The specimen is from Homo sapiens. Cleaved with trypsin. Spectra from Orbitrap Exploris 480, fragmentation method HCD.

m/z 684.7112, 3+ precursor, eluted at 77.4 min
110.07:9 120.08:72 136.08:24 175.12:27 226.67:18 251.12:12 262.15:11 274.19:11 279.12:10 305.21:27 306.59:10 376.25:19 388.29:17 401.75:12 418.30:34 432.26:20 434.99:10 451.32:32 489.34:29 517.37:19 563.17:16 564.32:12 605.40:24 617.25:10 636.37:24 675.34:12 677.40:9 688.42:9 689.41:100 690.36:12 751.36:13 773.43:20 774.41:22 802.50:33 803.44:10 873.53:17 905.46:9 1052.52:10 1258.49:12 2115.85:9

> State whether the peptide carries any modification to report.
Yes. To report: a TMTpro tag on the N-terminus.

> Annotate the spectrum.
175.12 (y1), 262.15 (y2), 432.26 (y4), 773.43 (y7), 418.30 (b1), 517.37 (b2), 689.41 (b4), 802.50 (b5), 873.53 (b6), 251.12 (int FM-CO), 279.12 (int FM), 120.08 (F immonium), 305.21 (intact tag)

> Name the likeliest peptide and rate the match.
[TMTpro]-IVGDLAQFMVQNGLSR
Conf.: 0.99
Alternative assignments: none

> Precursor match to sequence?
The deviation from the calculated m/z of 684.7126 is -2.0 ppm.

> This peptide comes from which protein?
Pyruvate carboxylase, mitochondrial (PC, P11498), residues 913 to 928.